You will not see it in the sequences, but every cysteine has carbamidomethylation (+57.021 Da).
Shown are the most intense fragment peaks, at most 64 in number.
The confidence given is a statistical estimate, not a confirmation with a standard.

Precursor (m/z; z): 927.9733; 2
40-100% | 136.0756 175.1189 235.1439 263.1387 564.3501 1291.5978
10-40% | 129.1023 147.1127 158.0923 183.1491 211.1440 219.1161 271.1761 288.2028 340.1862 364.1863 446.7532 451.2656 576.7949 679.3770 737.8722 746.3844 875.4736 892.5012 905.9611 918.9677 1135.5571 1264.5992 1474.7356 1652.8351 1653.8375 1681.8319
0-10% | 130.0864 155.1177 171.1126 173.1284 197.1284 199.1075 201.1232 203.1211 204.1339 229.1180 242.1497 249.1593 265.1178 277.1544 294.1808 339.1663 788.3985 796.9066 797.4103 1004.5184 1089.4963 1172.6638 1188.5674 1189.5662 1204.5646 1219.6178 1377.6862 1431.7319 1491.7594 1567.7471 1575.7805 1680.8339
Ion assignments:
175.12	y1 +R
288.20	y2 +I
451.27	y3 +Y
564.35	y4 +I
679.38	y5 +D
892.50	y7 +GR
446.75	y7 2+
576.79	y9 2+ +ME
1491.76	y12 +PLE
746.38	y12 2+
796.91	y13 2+ +T
263.14	b2 +VY
364.19	b3 +T
1291.60	b11
1567.75	b13 +IY
1680.83	b14 +I
158.09	y1-NH3
271.18	y2-NH3
875.47	y7-NH3
1004.52	y8-NH3
1135.56	y9-NH3
1264.60	y10-NH3
1377.69	y11-NH3
1474.74	y12-NH3
737.87	y12-NH3 2+
1575.78	y13-NH3
788.40	y13-NH3 2+
235.14	a2
1652.84	a14
918.97	prec-H2O 2+
171.11	TP-CO internal
183.15	PL-CO internal
199.11	TP internal
201.12	DI-CO internal
211.14	PL internal
229.12	DI internal
249.16	IY-CO internal
265.12	YT internal
277.15	IY internal
340.19	PLE internal
136.08	Y immonium
797.41	y13 2+ isotope
1653.84	a14 isotope
1681.83	b14 isotope
ID: VYTPLEMEGRDIYIR [0.99]
Cleavages seen: 9 of 14; Protein: Mono-heme cytochrome c (fixO, B6ELT1); Residues: 50-64; Protein's organism: Aliivibrio salmonicida; Neutral mass: 1853.932 Da; Residues the ladder does not order: V1-Y2, P4-E6, M7-E8, G9-R10

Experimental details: Sample from Aliivibrio salmonicida LFI1238. Conditions of this sample: strain: LFI1238; medium: minimal medium with 1% beta-chitin as sole carbon source; time: mid-exponential phase. Proteolysis was carried out with trypsin. The mass spectrometer used was Q Exactive, with HCD as the fragmentation method.